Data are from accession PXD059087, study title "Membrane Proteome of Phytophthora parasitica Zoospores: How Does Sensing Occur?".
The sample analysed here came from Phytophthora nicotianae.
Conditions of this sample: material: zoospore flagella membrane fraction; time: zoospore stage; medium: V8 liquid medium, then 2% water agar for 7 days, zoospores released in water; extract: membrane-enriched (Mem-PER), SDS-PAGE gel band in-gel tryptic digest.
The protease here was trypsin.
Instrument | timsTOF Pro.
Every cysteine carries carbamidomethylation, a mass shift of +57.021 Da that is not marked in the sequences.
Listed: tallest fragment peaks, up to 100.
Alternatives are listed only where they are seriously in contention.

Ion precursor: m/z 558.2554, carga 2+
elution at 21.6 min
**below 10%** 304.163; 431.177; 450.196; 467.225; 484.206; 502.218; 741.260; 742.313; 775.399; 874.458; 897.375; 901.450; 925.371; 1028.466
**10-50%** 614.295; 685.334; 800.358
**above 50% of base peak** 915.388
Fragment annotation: {"304.163": "y2 +ER", "467.225": "y3 +Y", "614.295": "y4 +F", "685.334": "y5 +A", "800.358": "y6 +D", "915.388": "y7 +D", "1028.466": "y8 +I", "431.177": "b4", "502.218": "b5 +A", "450.196": "y3-NH3", "897.375": "y7-H2O", "484.206": "b5-H2O"}
Potential peptides:
1. SIDDAFYER (99%)
Backbone bonds with an ion: 7 of 8
Precursor neutral mass: 1114.496 Da
Order not shown by the fragments: E8-R9